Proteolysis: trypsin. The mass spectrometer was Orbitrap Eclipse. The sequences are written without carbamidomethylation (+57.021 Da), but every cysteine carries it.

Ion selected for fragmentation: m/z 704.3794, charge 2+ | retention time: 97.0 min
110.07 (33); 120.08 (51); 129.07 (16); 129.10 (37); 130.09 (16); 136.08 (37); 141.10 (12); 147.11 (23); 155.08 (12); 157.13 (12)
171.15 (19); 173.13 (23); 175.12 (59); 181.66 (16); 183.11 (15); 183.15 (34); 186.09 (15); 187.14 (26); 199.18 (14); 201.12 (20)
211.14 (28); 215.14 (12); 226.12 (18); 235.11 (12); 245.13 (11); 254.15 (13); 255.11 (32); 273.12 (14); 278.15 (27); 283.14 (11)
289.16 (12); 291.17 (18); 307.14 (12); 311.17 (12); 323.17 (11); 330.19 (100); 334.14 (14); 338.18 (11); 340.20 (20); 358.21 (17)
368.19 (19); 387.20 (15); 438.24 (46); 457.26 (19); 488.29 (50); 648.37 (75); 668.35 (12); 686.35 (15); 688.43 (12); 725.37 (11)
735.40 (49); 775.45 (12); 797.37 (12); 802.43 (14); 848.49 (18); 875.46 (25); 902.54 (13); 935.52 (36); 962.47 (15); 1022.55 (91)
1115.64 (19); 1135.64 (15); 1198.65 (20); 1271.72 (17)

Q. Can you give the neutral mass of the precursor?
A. The m/z less the proton mass (1.00728), all multiplied by 2, is 1406.744 Da.

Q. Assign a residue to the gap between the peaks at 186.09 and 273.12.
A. Delta = 87.03; match: serine (S) (residue mass 87.03).

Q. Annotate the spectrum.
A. 120.08 = immonium F | 129.07 = b2 | 129.10 = y1-H2O | 130.09 = y1-NH3 | 147.11 = y1 | 186.09 = b3 | 245.13 = a4 | 255.11 = b4-H2O | 273.12 = b4 | 291.17 = y3 | 358.21 = internal-PLF | 368.19 = b5-H2O | 438.24 = y4 | 648.37 = y6 | 735.40 = y7 | 848.49 = y8 | 935.52 = y9 | 1022.55 = y10 | 1135.64 = y11

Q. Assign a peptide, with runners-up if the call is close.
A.
1) AGGSLSSLSPLFGSK - near certain